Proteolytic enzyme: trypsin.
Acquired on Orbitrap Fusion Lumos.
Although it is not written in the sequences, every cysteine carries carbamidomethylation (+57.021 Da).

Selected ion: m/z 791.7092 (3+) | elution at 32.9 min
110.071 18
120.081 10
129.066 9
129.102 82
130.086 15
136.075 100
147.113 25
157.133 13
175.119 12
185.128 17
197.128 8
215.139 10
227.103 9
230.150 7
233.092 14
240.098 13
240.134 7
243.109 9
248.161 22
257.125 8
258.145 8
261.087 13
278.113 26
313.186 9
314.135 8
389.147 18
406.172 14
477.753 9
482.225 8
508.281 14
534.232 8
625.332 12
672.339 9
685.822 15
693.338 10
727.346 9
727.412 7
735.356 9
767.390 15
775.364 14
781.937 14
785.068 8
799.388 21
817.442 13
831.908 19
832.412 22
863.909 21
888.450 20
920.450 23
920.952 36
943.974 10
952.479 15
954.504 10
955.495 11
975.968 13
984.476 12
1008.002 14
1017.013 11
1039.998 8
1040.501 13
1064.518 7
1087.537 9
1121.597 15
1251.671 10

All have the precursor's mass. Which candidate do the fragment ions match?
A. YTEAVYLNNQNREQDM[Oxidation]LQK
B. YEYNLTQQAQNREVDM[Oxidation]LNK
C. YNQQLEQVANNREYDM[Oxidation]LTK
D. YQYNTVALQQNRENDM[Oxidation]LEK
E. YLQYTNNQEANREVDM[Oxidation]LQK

(C)
For the b and y ions, the match counts are 1 for A, 1 for B, 12 for C, 1 for D and 1 for E.

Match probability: 0.99
Identified fragments:
147.11 → y1
248.16 → y2
508.28 → y4
685.82 → y11^2
735.36 → y12^2
799.39 → y13^2
863.91 → y14^2
920.45 → y15^2
984.48 → y16^2
278.11 → b2
406.17 → b3
534.23 → b4
129.10 → y1-H2O
130.09 → y1-NH3
230.15 → y2-H2O
767.39 → y13-CH4SO^2
831.91 → y14-CH4SO^2
888.45 → y15-CH4SO^2
952.48 → y16-CH4SO^2
975.97 → y16-NH3^2
1040.00 → y17-NH3^2
261.09 → b2-NH3
389.15 → b3-NH3
136.08 → Y immonium
832.41 → y14-CH4SO^2 13C
920.95 → y15^2 13C
1040.50 → y17-NH3^2 13C